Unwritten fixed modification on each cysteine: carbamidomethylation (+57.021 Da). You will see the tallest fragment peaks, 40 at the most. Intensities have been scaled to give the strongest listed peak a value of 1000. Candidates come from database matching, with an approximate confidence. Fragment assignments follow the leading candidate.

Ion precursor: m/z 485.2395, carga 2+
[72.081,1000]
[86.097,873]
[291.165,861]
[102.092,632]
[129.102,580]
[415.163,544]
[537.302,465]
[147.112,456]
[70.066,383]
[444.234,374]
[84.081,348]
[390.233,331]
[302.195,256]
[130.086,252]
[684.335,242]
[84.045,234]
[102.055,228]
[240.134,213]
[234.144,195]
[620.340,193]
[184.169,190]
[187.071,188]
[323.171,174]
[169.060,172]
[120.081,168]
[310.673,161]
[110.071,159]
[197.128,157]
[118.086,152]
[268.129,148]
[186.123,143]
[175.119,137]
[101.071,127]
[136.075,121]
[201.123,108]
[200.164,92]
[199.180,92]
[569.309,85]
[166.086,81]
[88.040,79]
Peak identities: y1 +K = 147.112; y2 +S = 234.144; y3 +G = 291.165; y4 +V = 390.233; y5 +F = 537.302; y6 +M(+15.99) = 684.335; b2 +EG = 187.071; y1-H2O = 129.102; y1-NH3 = 130.086; y6-CH4SO = 620.340; b2-H2O = 169.060; b3-H2O = 268.129; b4-H2O = 415.163; a1 = 102.055; immonium V = 72.081; immonium E-H2O = 84.045; immonium K-NH3 = 84.081; immonium F = 120.081
Rank 1: EGVM(+15.99)FVGSK
Reliability: 99%
Formula: C42H68N10O14S
Monoisotopic mass: 968.4637 Da
Mass error: +0.8 ppm
Cleavages seen: 7 of 8
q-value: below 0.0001
Source protein: Beta-synuclein (sncb, Q7SX92)
Measured neutral mass: 968.464 Da

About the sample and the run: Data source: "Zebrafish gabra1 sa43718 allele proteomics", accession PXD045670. The biological material was derived from Danio rerio. Proteomics of whole brain homogenates from zebrafish larvae carrying the gabra1 sa43718 nonsense allele compared with wildtype siblings. Pools of nine brains per genotype with two biological replicates were analysed to find proteins with abnormal expression after loss of gabra1 function. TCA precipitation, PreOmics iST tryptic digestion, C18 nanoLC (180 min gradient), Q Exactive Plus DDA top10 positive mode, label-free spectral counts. Sample details: material: whole brain homogenate. Digestion protease: trypsin.